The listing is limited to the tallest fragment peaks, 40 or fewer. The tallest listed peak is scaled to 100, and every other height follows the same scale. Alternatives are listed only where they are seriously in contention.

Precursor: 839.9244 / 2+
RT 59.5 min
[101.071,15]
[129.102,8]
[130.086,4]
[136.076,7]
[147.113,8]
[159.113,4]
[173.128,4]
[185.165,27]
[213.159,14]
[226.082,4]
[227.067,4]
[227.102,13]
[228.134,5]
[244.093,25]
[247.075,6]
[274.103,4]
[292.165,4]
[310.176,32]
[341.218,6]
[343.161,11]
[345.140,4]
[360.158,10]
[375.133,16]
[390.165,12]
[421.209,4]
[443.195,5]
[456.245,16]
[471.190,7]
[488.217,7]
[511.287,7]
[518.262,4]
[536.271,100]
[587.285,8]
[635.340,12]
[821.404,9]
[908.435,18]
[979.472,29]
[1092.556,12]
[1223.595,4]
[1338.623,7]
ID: IVQDMIASGEVPEYK, 99%
Modified residues: none; Formula: C74H119N17O25S; Calculated mass: 1677.8284 Da; Bonds covered: 11 of 14; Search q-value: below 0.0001; Stretches of unproven order: I1-V2, G9-E10, P12-E13
Fragment matches:
[101.071,15] (Imm-Q)
[129.102,8] (y1-H2O)
[130.086,4] (y1-NH3)
[136.076,7] (Imm-Y)
[147.113,8] (y1)
[159.113,4] (none)
[173.128,4] (none)
[185.165,27] (a2)
[213.159,14] (b2)
[226.082,4] (none)
[227.067,4] (none)
[227.102,13] (internal PE)
[228.134,5] (internal VQ)
[244.093,25] (internal QD)
[247.075,6] (internal DM)
[274.103,4] (internal SGE)
[292.165,4] (y2-H2O)
[310.176,32] (y2)
[341.218,6] (b3)
[343.161,11] (internal VQD)
[345.140,4] (internal ASGE)
[360.158,10] (internal DMI)
[375.133,16] (internal QDM)
[390.165,12] (internal PEY)
[421.209,4] (y3-H2O)
[443.195,5] (none)
[456.245,16] (b4)
[471.190,7] (none)
[488.217,7] (internal QDMI)
[511.287,7] (none)
[518.262,4] (y4-H2O)
[536.271,100] (y4)
[587.285,8] (b5)
[635.340,12] (y5)
[821.404,9] (y7)
[908.435,18] (y8)
[979.472,29] (y9)
[1092.556,12] (y10)
[1223.595,4] (y11)
[1338.623,7] (y12)

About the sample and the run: Sample source (organism): Drosophila melanogaster. Enzyme: trypsin. Run on Q Exactive, fragmented with HCD.